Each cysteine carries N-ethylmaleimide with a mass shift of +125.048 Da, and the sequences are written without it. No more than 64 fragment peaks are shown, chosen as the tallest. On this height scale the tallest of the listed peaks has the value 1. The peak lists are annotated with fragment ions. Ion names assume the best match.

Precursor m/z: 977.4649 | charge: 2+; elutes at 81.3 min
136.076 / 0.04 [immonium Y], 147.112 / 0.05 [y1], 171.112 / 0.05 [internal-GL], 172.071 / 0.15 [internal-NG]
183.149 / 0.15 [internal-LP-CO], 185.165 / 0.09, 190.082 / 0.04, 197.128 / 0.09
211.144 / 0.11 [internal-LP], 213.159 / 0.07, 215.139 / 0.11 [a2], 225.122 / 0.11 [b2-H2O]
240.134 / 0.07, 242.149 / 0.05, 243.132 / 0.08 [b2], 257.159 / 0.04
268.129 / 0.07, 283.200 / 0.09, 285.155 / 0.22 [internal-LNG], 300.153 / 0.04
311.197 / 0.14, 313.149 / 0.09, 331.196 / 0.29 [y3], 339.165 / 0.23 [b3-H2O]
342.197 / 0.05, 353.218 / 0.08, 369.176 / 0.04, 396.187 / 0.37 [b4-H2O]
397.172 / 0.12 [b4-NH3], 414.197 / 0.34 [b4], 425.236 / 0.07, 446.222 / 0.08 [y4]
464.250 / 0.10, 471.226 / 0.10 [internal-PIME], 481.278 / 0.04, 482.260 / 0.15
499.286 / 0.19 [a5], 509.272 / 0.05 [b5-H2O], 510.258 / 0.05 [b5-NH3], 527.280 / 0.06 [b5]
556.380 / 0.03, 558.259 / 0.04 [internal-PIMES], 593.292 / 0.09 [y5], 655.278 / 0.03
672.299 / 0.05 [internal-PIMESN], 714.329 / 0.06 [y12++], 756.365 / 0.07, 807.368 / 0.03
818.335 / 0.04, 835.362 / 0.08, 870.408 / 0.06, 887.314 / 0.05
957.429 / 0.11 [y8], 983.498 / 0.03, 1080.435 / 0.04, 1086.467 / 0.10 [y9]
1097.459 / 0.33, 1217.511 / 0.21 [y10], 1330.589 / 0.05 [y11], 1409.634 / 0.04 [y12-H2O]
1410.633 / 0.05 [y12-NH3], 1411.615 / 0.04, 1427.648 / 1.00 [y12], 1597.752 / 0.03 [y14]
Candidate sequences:
* ELNGLPIMESNYFDPSK (99%)
Modified residues: none; Elemental formula: C87H132N20O29S; Calculated monoisotopic mass: 1952.9190 Da; Mass error: -1.9 ppm; Matched intensity: 68%; Cleavages seen: 12 of 16; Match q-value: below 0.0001; Protein match: NADH dehydrogenase [ubiquinone] 1 beta subcomplex subunit 11, mitochondrial (Ndufb11, A6JZT7); Organism: Rattus norvegicus

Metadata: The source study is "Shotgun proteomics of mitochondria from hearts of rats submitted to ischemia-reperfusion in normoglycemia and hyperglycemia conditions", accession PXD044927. The specimen is from Rattus norvegicus. The peptides come from proteins digested with trypsin. The instrument was Q Exactive HF.